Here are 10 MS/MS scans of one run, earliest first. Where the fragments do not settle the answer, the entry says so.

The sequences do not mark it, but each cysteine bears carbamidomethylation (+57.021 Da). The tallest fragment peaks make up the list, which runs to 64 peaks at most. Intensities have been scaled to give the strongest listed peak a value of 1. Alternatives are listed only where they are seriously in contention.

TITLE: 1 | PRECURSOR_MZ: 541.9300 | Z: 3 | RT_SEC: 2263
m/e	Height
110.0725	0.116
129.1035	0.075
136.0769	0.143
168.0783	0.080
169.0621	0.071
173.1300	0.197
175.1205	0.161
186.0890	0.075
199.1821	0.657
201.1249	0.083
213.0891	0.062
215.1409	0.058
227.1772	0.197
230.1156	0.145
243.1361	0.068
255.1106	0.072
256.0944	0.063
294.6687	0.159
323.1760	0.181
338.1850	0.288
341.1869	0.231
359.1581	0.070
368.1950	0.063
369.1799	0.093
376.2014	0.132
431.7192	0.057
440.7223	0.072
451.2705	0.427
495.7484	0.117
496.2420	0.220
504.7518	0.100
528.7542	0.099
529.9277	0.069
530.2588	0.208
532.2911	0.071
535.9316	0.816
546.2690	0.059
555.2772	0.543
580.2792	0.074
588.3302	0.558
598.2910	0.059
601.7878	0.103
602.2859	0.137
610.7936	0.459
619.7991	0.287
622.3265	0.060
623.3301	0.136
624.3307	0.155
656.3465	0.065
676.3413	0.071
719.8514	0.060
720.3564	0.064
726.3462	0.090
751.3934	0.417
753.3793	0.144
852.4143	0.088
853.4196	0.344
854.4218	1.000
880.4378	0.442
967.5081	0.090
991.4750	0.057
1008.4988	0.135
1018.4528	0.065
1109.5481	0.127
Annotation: 110.0725 Imm-H; 136.0769 Imm-Y; 168.0783 b2-H2O; 169.0621 b2-NH3; 173.1300 int(SL-CO); 175.1205 y1; 186.0890 b2; 201.1249 int(SL); 215.1409 int(LE-CO); 230.1156 int(TQ); 243.1361 int(LE); 255.1106 b3-H2O; 256.0944 b3-NH3; 294.6687 y4++; 338.1850 y2; 359.1581 int(ETQ); 368.1950 b4-H2O; 369.1799 b4-NH3; 376.2014 y5++; 431.7192 y6-H2O++; 440.7223 y6++; 451.2705 y3; 495.7484 y7-H2O++; 496.2420 y7-NH3++; 504.7518 y7++; 535.9316 parent-H2O+++; 546.2690 y8-H2O++; 555.2772 y8++; 588.3302 y4; 598.2910 b6-H2O; 610.7936 y9-H2O++; 619.7991 y9++; 676.3413 y10++; 719.8514 y11++; 720.3564 y11++ isotope; 726.3462 b7-H2O; 751.3934 y5; 880.4378 y6; 991.4750 y7-NH3; 1008.4988 y7; 1018.4528 b9-H2O; 1109.5481 y8
First choice: QGSLETQEYHLYR
ID confidence: 99%

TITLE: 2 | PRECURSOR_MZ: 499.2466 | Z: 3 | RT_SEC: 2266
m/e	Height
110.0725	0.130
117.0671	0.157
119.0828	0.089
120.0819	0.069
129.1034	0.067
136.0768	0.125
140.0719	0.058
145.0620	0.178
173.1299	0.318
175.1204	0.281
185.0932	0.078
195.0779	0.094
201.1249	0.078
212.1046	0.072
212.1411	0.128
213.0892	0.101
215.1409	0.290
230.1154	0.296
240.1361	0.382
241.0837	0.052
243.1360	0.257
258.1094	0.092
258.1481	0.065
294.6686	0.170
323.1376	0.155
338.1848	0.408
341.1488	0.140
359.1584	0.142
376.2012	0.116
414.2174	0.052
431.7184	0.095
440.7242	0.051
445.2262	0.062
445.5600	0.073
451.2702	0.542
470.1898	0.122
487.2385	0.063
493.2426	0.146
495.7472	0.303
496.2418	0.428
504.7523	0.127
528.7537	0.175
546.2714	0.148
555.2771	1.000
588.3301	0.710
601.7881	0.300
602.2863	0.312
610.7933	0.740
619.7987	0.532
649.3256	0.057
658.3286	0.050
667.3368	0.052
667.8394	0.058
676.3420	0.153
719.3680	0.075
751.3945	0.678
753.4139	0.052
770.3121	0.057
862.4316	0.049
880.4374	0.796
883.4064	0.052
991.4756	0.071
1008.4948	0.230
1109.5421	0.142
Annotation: 110.0725 Imm-H; 117.0671 a2; 136.0768 Imm-Y; 145.0620 b2; 173.1299 int(SL-CO); 175.1204 y1; 201.1249 int(SL); 212.1046 int(TQ-H2O); 215.1409 int(LE-CO); 230.1154 int(TQ); 240.1361 b3-H2O; 243.1360 int(LE); 258.1094 int(QE); 258.1481 b3; 294.6686 y4++; 338.1848 y2; 341.1488 int(ETQ-H2O); 359.1584 int(ETQ); 376.2012 y5++; 414.2174 int(YHL); 431.7184 y6-H2O++; 440.7242 y6++; 451.2702 y3; 493.2426 parent-H2O+++; 495.7472 y7-H2O++; 496.2418 y7-NH3++; 504.7523 y7++; 546.2714 y8-H2O++; 555.2771 y8++; 588.3301 y4; 610.7933 y9-H2O++; 619.7987 y9++; 667.3368 y10-H2O++; 667.8394 y10-H2O++ isotope; 676.3420 y10++; 751.3945 y5; 862.4316 y6-H2O; 880.4374 y6; 991.4756 y7-NH3; 1008.4948 y7; 1109.5421 y8
First choice: GSLETQEYHLYR
ID confidence: 99%

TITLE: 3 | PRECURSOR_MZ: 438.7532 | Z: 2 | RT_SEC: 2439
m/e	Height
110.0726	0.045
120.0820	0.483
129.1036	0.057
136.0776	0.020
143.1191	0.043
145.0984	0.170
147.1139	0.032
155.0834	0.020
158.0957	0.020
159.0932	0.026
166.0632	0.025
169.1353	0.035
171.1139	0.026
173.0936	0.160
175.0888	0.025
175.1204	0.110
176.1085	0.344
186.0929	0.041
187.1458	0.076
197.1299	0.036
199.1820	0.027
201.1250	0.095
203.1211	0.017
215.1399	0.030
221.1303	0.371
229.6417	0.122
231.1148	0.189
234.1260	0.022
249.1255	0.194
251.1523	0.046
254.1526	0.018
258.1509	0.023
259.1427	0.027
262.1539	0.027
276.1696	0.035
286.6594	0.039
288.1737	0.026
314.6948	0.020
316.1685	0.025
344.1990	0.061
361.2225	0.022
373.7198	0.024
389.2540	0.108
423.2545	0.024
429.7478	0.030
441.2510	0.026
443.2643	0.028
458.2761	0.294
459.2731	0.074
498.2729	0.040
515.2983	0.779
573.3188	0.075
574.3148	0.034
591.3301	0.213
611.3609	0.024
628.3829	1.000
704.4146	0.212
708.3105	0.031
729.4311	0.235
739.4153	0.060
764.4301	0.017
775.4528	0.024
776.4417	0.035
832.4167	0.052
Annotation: 120.0820 Imm-F; 143.1191 int(LG-CO); 155.0834 int(GP); 158.0957 y1-NH3; 169.1353 int(PV-CO); 171.1139 int(LG); 175.1204 y1; 187.1458 int(TL-CO); 197.1299 int(PV); 215.1399 int(TL); 221.1303 a2; 229.6417 y4++; 231.1148 b2-H2O; 249.1255 b2; 254.1526 int(GPV); 258.1509 y5++; 262.1539 y2; 314.6948 y6++; 344.1990 b3-H2O; 361.2225 y3; 429.7478 parent-H2O++; 441.2510 y4-NH3; 458.2761 y4; 498.2729 b5-H2O; 515.2983 y5; 611.3609 y6-NH3; 628.3829 y6; 729.4311 y7
First choice: FTLGPVSR
ID confidence: 99%

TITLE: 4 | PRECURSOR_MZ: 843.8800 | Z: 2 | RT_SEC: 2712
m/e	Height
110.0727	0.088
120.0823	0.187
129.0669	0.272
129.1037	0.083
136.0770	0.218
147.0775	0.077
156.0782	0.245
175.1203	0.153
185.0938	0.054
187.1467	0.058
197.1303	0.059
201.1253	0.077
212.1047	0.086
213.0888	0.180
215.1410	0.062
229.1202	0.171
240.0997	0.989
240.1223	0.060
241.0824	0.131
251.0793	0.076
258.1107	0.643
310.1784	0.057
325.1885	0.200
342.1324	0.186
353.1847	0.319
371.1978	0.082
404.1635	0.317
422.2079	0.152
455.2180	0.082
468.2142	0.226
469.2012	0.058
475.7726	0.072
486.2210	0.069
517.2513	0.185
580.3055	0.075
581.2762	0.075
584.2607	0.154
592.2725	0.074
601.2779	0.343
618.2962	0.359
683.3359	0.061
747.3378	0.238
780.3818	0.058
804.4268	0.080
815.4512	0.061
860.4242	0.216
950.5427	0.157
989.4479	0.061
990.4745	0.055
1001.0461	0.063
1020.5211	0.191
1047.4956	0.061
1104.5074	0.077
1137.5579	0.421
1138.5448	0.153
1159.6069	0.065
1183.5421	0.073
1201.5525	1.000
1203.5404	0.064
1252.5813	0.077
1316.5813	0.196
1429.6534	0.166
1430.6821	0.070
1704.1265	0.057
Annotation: 110.0727 Imm-H; 156.0782 y1; 185.0938 int(DP-CO); 187.1467 int(TI-CO); 197.1303 int(TI-H2O); 201.1253 int(LD-CO); 213.0888 int(DP); 215.1410 int(TI); 229.1202 int(LD); 240.0997 b2-H2O; 241.0824 b2-NH3; 258.1107 b2; 342.1324 int(PDE); 353.1847 b3-H2O; 371.1978 b3; 404.1635 y3; 455.2180 int(PDEL); 468.2142 b4-H2O; 469.2012 b4-NH3; 486.2210 b4; 517.2513 y4; 584.2607 int(PDELE); 592.2725 y10-H2O++; 601.2779 y10++; 618.2962 y5; 747.3378 y6; 860.4242 y7; 1104.5074 y9; 1137.5579 y10-CH4SO; 1183.5421 y10-H2O; 1201.5525 y10; 1252.5813 y11-CH4SO; 1316.5813 y11; 1429.6534 y12
First choice: EQLDPDELETITM[Oxidation]H
ID confidence: 99%

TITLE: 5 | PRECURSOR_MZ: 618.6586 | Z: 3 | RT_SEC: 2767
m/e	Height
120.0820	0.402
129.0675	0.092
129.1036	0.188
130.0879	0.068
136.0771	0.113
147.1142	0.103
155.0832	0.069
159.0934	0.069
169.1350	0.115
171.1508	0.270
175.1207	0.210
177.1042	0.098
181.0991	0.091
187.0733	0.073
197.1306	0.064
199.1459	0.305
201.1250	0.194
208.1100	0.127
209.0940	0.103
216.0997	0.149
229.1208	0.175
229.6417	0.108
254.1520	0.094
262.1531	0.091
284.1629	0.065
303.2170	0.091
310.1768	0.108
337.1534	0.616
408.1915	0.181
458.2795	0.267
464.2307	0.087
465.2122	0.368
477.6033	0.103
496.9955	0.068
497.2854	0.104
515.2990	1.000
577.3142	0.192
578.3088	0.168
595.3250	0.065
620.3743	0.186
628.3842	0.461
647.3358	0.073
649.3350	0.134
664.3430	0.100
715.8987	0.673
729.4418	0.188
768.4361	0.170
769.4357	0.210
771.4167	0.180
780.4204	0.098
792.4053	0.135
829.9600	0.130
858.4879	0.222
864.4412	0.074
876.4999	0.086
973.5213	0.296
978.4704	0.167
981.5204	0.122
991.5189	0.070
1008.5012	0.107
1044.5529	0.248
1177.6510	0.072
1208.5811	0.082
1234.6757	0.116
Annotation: 120.0820 Imm-F; 129.0675 int(AG); 155.0832 int(GP); 169.1350 int(PV-CO); 175.1207 y1; 181.0991 a2; 197.1306 int(PV); 201.1250 int(LS); 209.0940 b2; 216.0997 int(SQ); 229.6417 y4++; 254.1520 int(GPV); 262.1531 y2; 284.1629 int(PVS); 337.1534 b3; 408.1915 b4; 458.2795 y4; 465.2122 b5; 497.2854 y5-H2O; 515.2990 y5; 595.3250 y11++; 628.3842 y6; 858.4879 y8-H2O; 876.4999 y8; 973.5213 y9-NH3; 978.4704 b10; 1044.5529 y10-NH3; 1208.5811 b12-H2O
First choice: [Gln->pyro-Glu]-QPQAGLSQANFTLGPVSR
ID confidence: 99%

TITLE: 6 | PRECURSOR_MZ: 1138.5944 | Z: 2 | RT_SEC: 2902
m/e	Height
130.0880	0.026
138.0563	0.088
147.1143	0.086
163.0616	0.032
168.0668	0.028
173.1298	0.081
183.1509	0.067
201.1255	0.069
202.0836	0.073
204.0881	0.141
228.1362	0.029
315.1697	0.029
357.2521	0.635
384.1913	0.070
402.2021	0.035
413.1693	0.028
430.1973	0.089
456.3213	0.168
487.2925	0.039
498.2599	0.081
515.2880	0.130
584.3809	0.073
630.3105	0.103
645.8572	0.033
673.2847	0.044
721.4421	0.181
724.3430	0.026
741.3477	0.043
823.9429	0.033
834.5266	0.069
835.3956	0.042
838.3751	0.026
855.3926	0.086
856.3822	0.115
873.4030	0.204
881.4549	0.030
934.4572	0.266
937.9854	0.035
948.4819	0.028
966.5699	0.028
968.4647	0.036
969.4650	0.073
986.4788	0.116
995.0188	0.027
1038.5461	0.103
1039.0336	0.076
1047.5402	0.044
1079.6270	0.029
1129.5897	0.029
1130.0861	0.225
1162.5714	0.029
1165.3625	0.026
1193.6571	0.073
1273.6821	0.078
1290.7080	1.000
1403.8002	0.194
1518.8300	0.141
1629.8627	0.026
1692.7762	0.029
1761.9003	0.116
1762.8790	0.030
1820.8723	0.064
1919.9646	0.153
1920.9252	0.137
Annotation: 130.0880 y1-NH3; 147.1143 y1; 173.1298 a2; 201.1255 b2; 202.0836 int(SN); 228.1362 int(NL); 315.1697 int(LSN); 357.2521 y3; 384.1913 b4-H2O; 402.2021 b4; 430.1973 int(SNLD); 456.3213 y4; 487.2925 a5; 498.2599 b5-NH3; 515.2880 b5; 584.3809 y5; 630.3105 b6; 645.8572 y11++; 721.4421 y6; 741.3477 b7-NH3; 823.9429 y14++; 834.5266 y7; 855.3926 b8-H2O; 856.3822 b8-NH3; 873.4030 b8; 881.4549 y15++; 937.9854 y16++; 968.4647 b9-H2O; 969.4650 b9-NH3; 986.4788 b9; 995.0188 y17++; 1038.5461 y18++; 1079.6270 y9; 1129.5897 parent-H2O++; 1130.0861 parent-NH3++; 1193.6571 y10; 1273.6821 y11-NH3; 1290.7080 y11; 1403.8002 y12; 1518.8300 y13; 1629.8627 y14-NH3; 1761.9003 y15; 1820.8723 b16; 1919.9646 b17
First choice: SLSNLDQDLPNNMIHQVPIK
ID confidence: 99%

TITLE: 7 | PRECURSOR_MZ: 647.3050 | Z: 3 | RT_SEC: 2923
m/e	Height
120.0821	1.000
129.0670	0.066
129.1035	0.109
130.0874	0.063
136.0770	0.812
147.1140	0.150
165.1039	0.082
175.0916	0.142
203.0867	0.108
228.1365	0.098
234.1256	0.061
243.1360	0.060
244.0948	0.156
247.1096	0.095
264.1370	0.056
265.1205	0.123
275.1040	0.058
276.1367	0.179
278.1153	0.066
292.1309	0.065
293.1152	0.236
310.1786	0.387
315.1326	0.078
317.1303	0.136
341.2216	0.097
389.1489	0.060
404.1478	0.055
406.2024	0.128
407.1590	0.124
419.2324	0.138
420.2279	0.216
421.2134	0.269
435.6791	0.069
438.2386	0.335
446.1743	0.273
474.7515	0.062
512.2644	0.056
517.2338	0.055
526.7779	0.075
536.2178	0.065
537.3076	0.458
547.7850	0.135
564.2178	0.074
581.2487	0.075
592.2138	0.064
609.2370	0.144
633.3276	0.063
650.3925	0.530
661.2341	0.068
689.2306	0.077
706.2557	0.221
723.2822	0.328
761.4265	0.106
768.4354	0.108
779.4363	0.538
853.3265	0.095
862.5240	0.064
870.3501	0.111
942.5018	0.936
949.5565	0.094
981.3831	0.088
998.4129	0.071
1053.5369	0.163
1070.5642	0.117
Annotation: 120.0821 Imm-F; 129.1035 y1-H2O; 130.0874 y1-NH3; 136.0770 Imm-Y; 147.1140 y1; 175.0916 a2; 203.0867 b2; 228.1365 int(VQ); 243.1360 int(EL); 244.0948 int(NE); 264.1370 int(QY-CO); 265.1205 int(EY-CO); 275.1040 int(EY-H2O); 276.1367 int(FQ); 278.1153 int(YN); 292.1309 int(QY); 293.1152 int(EY); 310.1786 y2; 315.1326 int(ANE); 317.1303 b3; 341.2216 int(LVQ); 389.1489 int(NEY-H2O); 406.2024 int(YEL); 407.1590 int(NEY); 420.2279 y3-H2O; 421.2134 y3-NH3; 438.2386 y3; 446.1743 b4; 526.7779 y8-H2O++; 537.3076 y4; 592.2138 b5-NH3; 609.2370 b5; 650.3925 y5; 706.2557 b6-NH3; 723.2822 b6; 761.4265 y6-H2O; 779.4363 y6; 853.3265 b7-NH3; 870.3501 b7; 942.5018 y7; 981.3831 b8-NH3; 998.4129 b8; 1053.5369 y8-NH3; 1070.5642 y8
First choice: MANEYNFQYELVQYK
ID confidence: 99%

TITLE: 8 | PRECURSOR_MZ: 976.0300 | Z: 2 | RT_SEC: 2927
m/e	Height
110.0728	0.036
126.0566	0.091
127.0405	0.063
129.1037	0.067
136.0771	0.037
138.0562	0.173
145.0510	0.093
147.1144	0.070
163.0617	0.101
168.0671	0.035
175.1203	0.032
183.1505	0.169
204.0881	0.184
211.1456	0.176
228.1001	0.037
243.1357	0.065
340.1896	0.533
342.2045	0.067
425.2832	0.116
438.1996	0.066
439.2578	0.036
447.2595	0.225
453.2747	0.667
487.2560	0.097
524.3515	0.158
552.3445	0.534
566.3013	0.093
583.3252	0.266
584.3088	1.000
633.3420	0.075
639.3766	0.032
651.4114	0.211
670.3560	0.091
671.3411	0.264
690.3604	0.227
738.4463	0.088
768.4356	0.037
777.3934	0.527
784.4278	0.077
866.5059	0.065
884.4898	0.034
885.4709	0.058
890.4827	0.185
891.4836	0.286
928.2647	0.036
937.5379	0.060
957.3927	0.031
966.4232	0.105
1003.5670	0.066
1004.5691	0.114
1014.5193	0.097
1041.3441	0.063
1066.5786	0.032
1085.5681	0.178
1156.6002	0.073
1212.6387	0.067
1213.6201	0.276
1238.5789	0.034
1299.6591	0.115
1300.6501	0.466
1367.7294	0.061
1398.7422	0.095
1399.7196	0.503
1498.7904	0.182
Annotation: 129.1037 y1-H2O; 147.1144 y1; 183.1505 a2; 211.1456 b2; 243.1357 int(LE); 340.1896 b3; 342.2045 int(ELV); 425.2832 a4; 438.1996 int(PPQN[Deamidated]); 453.2747 b4; 487.2560 y4; 524.3515 a5; 552.3445 b5; 584.3088 y5; 651.4114 b6; 671.3411 y6; 738.4463 b7; 784.4278 y7; 866.5059 b9; 885.4709 y8; 937.5379 b10; 1014.5193 y9; 1066.5786 b11; 1156.6002 y11; 1213.6201 y12; 1300.6501 y13; 1399.7196 y14; 1498.7904 y15
First choice: PLELVVSGAAETLSPPQN[Deamidated]K
ID confidence: 65%
Runners-up: PLELVVSGAAETLSPPQ[Deamidated]NK (confidence 30%)

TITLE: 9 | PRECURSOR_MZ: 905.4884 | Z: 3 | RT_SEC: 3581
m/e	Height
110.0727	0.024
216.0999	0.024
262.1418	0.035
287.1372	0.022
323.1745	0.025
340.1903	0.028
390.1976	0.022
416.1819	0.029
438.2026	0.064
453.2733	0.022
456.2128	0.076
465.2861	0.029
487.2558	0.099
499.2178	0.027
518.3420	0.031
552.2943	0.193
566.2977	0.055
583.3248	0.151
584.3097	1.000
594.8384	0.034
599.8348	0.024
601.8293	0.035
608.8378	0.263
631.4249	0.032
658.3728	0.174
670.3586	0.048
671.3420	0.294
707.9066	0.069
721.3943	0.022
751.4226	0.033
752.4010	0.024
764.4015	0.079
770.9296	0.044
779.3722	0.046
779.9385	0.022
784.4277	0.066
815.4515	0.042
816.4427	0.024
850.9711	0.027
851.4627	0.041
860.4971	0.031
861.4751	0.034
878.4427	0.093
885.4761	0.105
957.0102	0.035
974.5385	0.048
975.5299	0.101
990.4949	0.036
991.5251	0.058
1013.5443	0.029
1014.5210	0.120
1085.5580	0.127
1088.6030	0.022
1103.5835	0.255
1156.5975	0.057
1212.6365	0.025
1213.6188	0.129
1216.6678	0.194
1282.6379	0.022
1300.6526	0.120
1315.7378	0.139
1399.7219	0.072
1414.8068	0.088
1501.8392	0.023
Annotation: 110.0727 Imm-H; 216.0999 int(SGA); 262.1418 y2; 287.1372 int(SGAA); 323.1745 int(PPQ); 340.1903 int(PLE); 390.1976 y3; 438.2026 int(PPQN[Deamidated]); 453.2733 int(PLEL); 465.2861 b4; 487.2558 y4; 552.2943 b10++; 584.3097 y5; 599.8348 b11-H2O++; 608.8378 b11++; 658.3728 b12++; 671.3420 y6; 707.9066 b13++; 751.4226 b14++; 764.4015 b7; 770.9296 b15-H2O++; 779.9385 b15++; 784.4277 y7; 815.4515 b16++; 850.9711 b17++; 885.4761 y8; 957.0102 b19-H2O++; 974.5385 b9; 1014.5210 y9; 1085.5580 y10; 1103.5835 b10; 1156.5975 y11; 1213.6188 y12; 1216.6678 b11; 1282.6379 y13-H2O; 1300.6526 y13; 1315.7378 b12; 1399.7219 y14; 1414.8068 b13; 1501.8392 b14
First choice: LLTHPSDPLELVVSGAAETLSPPQN[Deamidated]K
ID confidence: 95%

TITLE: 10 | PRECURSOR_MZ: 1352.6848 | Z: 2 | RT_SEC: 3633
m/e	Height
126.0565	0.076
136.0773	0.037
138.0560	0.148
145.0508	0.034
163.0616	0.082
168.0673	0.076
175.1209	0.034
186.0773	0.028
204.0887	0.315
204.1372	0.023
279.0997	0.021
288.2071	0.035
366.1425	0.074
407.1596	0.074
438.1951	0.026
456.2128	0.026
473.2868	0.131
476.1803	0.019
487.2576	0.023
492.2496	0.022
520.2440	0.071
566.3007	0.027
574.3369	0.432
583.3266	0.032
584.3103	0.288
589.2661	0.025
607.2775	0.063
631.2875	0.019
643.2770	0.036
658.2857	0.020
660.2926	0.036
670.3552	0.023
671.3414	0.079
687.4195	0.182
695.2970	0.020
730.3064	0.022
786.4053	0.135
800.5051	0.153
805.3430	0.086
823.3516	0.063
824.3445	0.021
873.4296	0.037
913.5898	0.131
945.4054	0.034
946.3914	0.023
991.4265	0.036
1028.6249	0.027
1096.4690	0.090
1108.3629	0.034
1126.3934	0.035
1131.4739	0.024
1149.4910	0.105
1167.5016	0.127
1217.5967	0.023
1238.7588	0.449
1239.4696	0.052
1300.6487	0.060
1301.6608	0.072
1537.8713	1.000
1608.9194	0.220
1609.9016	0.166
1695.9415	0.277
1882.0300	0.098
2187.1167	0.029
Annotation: 136.0773 Imm-Y; 175.1209 y1; 279.0997 int(YN[Deamidated]); 288.2071 y2; 407.1596 b4; 473.2868 y4; 492.2496 a5; 520.2440 b5; 574.3369 y5; 589.2661 b6-H2O; 607.2775 b6; 687.4195 y6; 800.5051 y7; 805.3430 b8-H2O; 823.3516 b8; 913.5898 y8; 991.4265 b9-H2O; 1028.6249 y9; 1096.4690 b10; 1149.4910 b11-H2O; 1167.5016 b11; 1238.7588 y11; 1537.8713 y14; 1608.9194 y15; 1695.9415 y16; 1882.0300 y17
First choice: GAYN[Deamidated]LSSEWSAPSDPLDILITGQIR
ID confidence: 99%

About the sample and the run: Sample organism: Homo sapiens. Note that fragmentation was by HCD.